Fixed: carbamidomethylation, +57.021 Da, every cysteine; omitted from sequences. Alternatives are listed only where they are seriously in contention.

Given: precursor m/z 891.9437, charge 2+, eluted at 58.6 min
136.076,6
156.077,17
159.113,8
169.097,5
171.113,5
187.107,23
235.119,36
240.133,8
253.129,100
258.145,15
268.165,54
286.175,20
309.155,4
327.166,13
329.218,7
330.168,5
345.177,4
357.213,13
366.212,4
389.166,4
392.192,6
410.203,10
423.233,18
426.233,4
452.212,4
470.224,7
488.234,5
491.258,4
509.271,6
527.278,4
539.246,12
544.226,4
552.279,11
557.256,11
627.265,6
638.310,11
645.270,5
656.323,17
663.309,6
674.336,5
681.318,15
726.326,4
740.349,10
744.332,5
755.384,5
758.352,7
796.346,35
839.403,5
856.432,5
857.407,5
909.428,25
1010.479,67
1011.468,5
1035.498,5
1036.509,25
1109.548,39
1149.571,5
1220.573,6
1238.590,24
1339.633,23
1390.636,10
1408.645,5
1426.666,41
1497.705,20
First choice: VSVASTEVTIDEEGLPH
Assignment confidence: firm
Alternatives: none
Precursor error: +2.5 ppm
Backbone bonds with an ion: 15 of 16
Neutral mass: 1781.873 Da
Termini: one end was not made by the enzyme
Fragment matches:
y(1) 156.077
y(2) 253.129
y(3) 366.212
y(4) 423.233
y(5) 552.279
y(6) 681.318
y(7) 796.346
y(8) 909.428
y(9) 1010.479
y(10) 1109.548
y(11) 1238.590
y(12) 1339.633
y(13) 1426.666
y(14) 1497.705
b(2) 187.107
b(3) 286.175
b(4) 357.213
b(7) 674.336
y(2)-H2O 235.119
y(6)-H2O 663.309
y(11)-H2O 1220.573
y(13)-H2O 1408.645
y(14)-H2O²⁺ 740.349
b(2)-H2O 169.097
b(3)-H2O 268.165
b(5)-H2O 426.233
b(6)-H2O 527.278
b(7)-H2O 656.323
b(8)-H2O 755.384
b(9)-H2O 856.432
a(2) 159.113
a(4) 329.218
int. VA 171.113
int. SVA-H2O 240.133
int. SVA 258.145
int. TEV 330.168
int. SVAS 345.177
int. ASTE 389.166

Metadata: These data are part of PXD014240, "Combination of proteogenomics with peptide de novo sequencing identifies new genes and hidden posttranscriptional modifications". Material from Sordaria macrospora was analysed. Sample conditions: strain: R19027 (wild type); genotype: wild type; genome: PRJNA391581; material: mycelium; time: 7 days; medium: BMM liquid medium; method: trypsin digestion, pH 8. Cleaved with trypsin.